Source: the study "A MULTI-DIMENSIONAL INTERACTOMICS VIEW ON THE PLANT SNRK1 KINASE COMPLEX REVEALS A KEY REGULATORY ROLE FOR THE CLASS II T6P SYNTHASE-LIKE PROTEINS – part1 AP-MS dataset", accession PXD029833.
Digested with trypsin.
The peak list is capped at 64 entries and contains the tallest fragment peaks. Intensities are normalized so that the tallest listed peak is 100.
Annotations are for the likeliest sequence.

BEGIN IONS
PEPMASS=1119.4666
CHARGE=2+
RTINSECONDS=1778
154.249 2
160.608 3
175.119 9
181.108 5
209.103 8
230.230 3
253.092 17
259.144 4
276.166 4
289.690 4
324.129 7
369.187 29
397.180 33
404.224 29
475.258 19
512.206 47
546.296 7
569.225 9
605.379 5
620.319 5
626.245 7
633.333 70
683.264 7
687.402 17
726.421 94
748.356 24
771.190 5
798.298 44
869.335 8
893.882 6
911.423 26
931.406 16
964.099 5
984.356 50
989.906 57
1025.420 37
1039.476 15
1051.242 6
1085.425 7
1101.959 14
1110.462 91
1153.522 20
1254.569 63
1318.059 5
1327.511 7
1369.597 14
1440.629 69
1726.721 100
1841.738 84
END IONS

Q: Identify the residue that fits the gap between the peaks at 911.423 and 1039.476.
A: The gap amounts to 128.053; the matching residue is glutamine (Q) at residue mass 128.059.

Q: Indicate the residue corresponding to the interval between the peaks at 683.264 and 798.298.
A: Observed difference: 115.034. Matching residue: aspartate (D). Residue mass: 115.027.

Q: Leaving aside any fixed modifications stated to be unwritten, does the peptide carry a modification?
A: No, none.

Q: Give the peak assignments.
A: y1 175.119, y2 276.166, y4 404.224, y5 475.258, y6 546.296, y7 633.333, y8 748.356, y9 911.423, y10 1039.476, y11 1153.522, y12 1254.569, y13 1369.597, y14 1440.629, y18 1726.721, y19 1841.738, y20++ 989.906, y21++ 1025.420, b4 397.180, b5 512.206, b6 569.225, b7 626.245, b8 683.264, b9 798.298, b10 869.335, b11 984.356, b12 1085.425, b14 1327.511, y2-NH3 259.144, a4 369.187, precursor-H2O++ 1110.462, int(AH-CO) 181.108, int(AH) 209.103, int(HD) 253.092, int(AHD) 324.129

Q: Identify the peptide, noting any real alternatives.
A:
1. STAHDGGGDADTNQYDSAAGATR (confidence 99%)

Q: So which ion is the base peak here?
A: That peak, m/z 1726.721, is y18: the last 18 residues (GGGDADTNQYDSAAGATR), charge 1+.